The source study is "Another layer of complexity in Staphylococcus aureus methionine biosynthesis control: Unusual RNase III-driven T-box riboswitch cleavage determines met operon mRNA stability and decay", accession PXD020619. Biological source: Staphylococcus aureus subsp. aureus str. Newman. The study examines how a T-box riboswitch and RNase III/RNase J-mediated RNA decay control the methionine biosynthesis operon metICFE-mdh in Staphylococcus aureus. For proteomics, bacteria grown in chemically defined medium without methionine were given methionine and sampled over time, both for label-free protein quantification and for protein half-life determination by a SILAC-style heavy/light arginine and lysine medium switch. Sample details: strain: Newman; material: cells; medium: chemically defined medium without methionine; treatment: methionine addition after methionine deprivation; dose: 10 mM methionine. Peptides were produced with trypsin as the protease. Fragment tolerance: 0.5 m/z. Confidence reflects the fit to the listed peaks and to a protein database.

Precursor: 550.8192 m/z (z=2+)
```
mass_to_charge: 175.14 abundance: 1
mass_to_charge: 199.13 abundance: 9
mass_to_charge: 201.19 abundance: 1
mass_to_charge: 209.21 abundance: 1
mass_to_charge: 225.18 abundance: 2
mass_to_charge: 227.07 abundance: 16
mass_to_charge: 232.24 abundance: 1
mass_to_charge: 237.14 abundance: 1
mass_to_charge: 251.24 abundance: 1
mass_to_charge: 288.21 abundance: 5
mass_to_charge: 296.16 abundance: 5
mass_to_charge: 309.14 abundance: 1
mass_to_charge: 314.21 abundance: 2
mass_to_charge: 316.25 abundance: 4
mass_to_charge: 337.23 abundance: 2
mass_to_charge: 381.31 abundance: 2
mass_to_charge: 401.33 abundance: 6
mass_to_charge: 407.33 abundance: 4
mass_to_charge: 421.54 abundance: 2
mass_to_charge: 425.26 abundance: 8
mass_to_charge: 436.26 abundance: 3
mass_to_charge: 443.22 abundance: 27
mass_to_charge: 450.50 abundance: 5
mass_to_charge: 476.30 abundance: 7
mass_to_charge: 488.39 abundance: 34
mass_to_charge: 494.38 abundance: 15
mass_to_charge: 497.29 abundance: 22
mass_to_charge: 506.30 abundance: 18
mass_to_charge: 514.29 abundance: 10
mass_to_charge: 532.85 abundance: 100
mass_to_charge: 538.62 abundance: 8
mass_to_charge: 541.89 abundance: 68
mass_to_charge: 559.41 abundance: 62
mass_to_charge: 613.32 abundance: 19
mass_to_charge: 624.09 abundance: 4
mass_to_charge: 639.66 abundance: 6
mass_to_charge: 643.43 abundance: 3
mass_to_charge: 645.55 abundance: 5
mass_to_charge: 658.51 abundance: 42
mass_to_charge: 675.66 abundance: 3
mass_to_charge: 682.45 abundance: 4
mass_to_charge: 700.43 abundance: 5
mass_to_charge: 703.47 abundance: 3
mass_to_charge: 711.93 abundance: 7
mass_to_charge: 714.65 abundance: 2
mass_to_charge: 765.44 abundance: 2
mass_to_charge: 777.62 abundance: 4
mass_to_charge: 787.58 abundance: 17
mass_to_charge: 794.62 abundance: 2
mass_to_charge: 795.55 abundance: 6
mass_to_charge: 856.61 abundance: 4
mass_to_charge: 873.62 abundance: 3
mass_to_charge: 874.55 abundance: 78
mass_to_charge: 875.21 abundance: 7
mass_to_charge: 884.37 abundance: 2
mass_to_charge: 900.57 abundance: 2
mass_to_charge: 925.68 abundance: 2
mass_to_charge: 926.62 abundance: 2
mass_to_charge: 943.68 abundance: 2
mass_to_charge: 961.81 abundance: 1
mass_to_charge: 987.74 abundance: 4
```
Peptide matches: no reliable match